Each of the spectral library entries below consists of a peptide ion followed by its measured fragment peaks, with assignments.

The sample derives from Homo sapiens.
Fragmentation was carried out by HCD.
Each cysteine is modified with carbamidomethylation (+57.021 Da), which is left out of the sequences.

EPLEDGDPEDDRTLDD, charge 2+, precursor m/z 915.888
195.8853/0.020
209.0939/0.041 b(2)-H2O
220.1213/0.023
227.1046/0.037 b(2)
243.1359/0.263 LE internal
249.0733/0.036 y(2)
273.0309/0.026
284.0111/0.042
294.1852/0.212
295.0145/0.048
305.9929/0.033
322.1786/0.044 b(3)-H2O
335.1042/0.028
358.1633/0.060 LED internal
399.1175/0.061
417.1311/0.057 EDGD internal
423.2279/0.103
451.2222/0.136 b(4)-H2O
496.9948/0.062
509.9947/0.165
530.2109/0.050
566.2532/0.050 b(5)-H2O
619.3040/0.033 y(5)
715.3132/0.030
734.3407/0.153 y(6)
738.3033/0.062 b(7)-H2O
756.3030/0.100 b(7)
779.1133/0.033
828.3979/0.044
842.5210/0.085
849.3657/0.055 y(7)
864.4966/0.044
942.4219/0.153
949.7625/0.032
1075.4630/1.000 y(9)
1104.7946/0.034
1190.4921/0.046 y(10)
1229.5197/0.040
1247.5184/0.235 y(11)
1362.5394/0.177 y(12)
P(correct): 0.99